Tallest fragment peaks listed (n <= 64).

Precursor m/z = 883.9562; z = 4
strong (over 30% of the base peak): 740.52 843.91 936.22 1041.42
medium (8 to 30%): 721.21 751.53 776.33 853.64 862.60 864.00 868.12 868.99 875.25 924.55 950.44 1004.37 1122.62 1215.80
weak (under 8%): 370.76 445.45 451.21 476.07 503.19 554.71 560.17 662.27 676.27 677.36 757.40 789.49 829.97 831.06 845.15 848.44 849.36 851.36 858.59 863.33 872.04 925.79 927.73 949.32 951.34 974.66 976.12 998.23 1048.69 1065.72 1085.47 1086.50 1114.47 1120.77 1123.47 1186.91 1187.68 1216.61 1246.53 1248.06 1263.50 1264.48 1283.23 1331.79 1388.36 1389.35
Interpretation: none found
Precursor neutral mass: 3531.796 Da

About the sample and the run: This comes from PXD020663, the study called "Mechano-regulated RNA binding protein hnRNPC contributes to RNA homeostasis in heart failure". The sample was prepared from Homo sapiens. The digest was prepared with trypsin. Acquisition: CID on Orbitrap Fusion Lumos. Expect fragment mass errors of up to 0.5 m/z.